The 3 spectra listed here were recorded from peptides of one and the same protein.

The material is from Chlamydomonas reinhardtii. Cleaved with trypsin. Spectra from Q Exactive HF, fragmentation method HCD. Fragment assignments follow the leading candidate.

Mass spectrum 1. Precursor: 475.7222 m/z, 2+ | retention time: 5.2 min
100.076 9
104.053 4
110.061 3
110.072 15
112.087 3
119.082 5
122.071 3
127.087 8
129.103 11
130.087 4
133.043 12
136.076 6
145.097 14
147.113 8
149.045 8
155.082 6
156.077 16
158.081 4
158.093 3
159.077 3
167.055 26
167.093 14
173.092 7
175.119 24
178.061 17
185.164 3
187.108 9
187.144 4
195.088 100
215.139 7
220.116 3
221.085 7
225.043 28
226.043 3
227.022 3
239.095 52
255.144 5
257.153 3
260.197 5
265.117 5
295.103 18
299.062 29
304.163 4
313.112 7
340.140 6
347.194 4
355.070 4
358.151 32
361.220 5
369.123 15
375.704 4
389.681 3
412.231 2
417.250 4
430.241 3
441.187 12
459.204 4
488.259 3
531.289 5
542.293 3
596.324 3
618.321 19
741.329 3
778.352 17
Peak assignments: y1 at 175.119 | y2 at 304.163 | y3 at 417.250 | y4 at 531.289 | y5 at 618.321 | y6 at 778.352 | y6^2+ at 389.681 | b2 at 173.092 | y1-NH3 at 158.093 | b2-H2O at 155.082 | a2 at 145.097 | imm R-NH3 at 112.087 | imm C(cam) at 133.043
Candidates:
  ATC(+57.02)SNLER, firm, 99%

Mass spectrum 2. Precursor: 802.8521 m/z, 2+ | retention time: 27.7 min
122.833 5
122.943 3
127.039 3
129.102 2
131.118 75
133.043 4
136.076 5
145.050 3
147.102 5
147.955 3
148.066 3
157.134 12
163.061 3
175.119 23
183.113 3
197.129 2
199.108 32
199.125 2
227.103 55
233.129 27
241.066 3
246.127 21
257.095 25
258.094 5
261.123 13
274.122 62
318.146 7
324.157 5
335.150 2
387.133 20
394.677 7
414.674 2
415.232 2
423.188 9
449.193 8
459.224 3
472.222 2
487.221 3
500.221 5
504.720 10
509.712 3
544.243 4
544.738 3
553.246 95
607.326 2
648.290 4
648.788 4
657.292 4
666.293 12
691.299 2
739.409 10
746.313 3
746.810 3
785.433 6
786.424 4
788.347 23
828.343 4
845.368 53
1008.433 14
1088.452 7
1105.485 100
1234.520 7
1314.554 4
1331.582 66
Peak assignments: y1 at 175.119 | y2 at 335.150 | y3 at 449.193 | y5 at 691.299 | y6 at 788.347 | y6^2+ at 394.677 | y7 at 845.368 | y7^2+ at 423.188 | y8 at 1008.433 | y8^2+ at 504.720 | y9 at 1105.485 | y9^2+ at 553.246 | y10 at 1234.520 | y11 at 1331.582 | y11^2+ at 666.293 | y12^2+ at 746.313 | b2 at 274.122 | b4 at 500.221 | y7-NH3 at 828.343 | y7-NH3^2+ at 414.674 | y9-NH3 at 1088.452 | y9-NH3^2+ at 544.738 | y11-NH3 at 1314.554 | y11-H2O^2+ at 657.292 | a2 at 246.127 | a4 at 472.222 | int. PE-CO at 199.108 | int. PE at 227.103 | int. PY-CO at 233.129 | int. PY at 261.123 | int. PYG at 318.146 | int. PEP at 324.157 | int. C(+57.02)PE at 387.133 | int. PEPY at 487.221 | int. PEPYG at 544.243 | imm C(cam) at 133.043 | imm Y at 136.076 | y12^2+ isotope at 746.810
Candidates:
  LC(+57.02)PEPYGPNQNC(+57.02)R, firm, 99%

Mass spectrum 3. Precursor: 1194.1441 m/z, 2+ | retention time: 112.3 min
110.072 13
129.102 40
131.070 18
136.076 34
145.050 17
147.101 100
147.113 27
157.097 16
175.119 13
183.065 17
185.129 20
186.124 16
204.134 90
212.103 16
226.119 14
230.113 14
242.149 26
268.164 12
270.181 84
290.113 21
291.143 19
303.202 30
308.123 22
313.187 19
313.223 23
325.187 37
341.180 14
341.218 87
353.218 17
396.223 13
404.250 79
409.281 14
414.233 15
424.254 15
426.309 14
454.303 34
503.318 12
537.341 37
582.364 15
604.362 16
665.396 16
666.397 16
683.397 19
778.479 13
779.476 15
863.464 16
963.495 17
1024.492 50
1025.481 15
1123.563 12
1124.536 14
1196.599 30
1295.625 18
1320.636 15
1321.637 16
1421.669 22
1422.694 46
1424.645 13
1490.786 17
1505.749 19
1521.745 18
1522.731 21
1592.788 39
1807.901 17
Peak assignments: y1 at 147.113 | y2 at 204.134 | y3 at 303.202 | y4 at 404.250 | y5 at 503.318 | y6 at 604.362 | y13 at 1320.636 | y14 at 1421.669 | b2 at 157.097 | b3 at 270.181 | b4 at 341.218 | b5 at 454.303 | b6 at 582.364 | y2-H2O at 186.124 | b7-H2O at 665.396 | b8-H2O at 778.479 | b8-NH3 at 779.476 | a2 at 129.102 | a4 at 313.223 | a5 at 426.309 | int. ALQ at 313.187 | int. ALQT at 414.233 | y13 isotope at 1321.637
Candidates:
  GVLALQTIAVTNQDTSGNTVTVGK, firm, 99%

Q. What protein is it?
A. Uncharacterized protein (CHLRE_07g321400v5, A0A2K3DJ22).